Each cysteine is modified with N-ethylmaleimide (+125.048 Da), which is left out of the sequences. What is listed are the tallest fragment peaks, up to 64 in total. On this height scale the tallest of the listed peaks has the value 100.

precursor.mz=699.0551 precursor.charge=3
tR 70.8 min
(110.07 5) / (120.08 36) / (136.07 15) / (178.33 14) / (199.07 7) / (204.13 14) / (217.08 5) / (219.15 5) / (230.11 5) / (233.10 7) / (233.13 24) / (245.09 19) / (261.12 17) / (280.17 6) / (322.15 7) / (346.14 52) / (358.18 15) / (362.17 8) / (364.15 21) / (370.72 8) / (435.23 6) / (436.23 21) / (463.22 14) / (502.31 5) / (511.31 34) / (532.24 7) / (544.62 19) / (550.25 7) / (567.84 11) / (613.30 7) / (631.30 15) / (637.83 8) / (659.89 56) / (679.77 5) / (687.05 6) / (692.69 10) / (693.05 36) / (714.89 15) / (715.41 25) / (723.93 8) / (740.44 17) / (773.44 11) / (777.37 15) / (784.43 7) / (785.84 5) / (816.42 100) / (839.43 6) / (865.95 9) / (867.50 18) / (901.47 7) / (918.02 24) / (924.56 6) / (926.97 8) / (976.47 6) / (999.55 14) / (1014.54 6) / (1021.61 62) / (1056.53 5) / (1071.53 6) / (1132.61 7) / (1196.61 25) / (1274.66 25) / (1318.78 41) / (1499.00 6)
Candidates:
1. PYTTSVQPSLPALHTTLLR, almost certain
Chemical formula: C95H155N25O28 | Monoisotopic mass: 2094.1473 Da | Precursor mass error: -1.8 ppm | Intensity explained: 48% | Taxon: Rhodotorula toruloides | Measured neutral mass: 2094.143 Da | Order taken from the database: P8-L10, A12-L13, H14-R19
Fragment annotation: 110.07 is Imm-H; 136.07 is Imm-Y; 233.13 is a2; 261.12 is b2; 362.17 is b3; 370.72 is y6^2; 435.23 is a4; 463.22 is b4; 502.31 is y9-18^2; 511.31 is y9^2; 532.24 is b5-18; 550.25 is b5; 631.30 is b6-18; 659.89 is y12^2; 693.05 is prec-18^3; 715.41 is y13-17^2; 723.93 is y13^2; 740.44 is y6; 777.37 is b7; 839.43 is b16-17^2; 867.50 is y16^2; 918.02 is y17^2; 924.56 is y8; 999.55 is y18^2; 1021.61 is y9; 1056.53 is b10-18; 1318.78 is y12

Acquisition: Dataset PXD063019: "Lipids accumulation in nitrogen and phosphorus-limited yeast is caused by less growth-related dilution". Species in the dataset: Yarrowia lipolytica and Rhodotorula toruloides. Sample conditions: strain: IFO0880; material: cells; method: label-free data-dependent acquisition, Orbitrap Fusion Lumos. Protein digestion was performed with trypsin. The experiment used HCD for fragmentation.